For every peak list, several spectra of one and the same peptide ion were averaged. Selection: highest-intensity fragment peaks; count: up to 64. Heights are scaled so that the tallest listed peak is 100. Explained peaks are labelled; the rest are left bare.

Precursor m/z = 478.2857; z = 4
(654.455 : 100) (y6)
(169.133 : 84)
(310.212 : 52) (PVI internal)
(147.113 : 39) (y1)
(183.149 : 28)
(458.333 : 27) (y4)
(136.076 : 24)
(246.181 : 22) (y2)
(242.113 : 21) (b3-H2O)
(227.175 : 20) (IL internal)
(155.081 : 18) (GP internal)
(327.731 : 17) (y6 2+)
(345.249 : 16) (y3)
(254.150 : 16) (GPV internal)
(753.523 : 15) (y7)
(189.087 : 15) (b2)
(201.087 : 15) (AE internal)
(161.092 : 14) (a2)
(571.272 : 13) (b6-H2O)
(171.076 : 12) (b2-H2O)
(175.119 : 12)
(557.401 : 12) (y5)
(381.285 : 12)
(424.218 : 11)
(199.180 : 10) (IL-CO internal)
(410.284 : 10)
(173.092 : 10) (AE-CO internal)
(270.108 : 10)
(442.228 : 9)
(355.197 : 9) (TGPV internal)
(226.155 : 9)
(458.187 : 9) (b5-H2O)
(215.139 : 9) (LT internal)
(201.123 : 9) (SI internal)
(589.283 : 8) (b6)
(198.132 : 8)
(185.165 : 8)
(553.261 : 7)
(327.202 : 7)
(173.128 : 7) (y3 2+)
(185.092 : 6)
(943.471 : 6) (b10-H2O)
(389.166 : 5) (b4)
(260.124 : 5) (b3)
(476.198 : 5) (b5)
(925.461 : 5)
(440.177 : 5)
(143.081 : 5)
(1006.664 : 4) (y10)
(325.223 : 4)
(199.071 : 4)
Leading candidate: TSAESILTTGPVVPVIVVK
Confidence: 99%
Elemental formula: C87H152N20O27 | Monoisotopic mass: 1909.1136 Da | Matched intensity: 67% | Cleavages seen: 13 of 18 | Protein match: KHG/KDPG aldolase (eda, P0A955) | Taxon: Escherichia coli

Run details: Sample species: Escherichia coli. Fragmentation was done with HCD.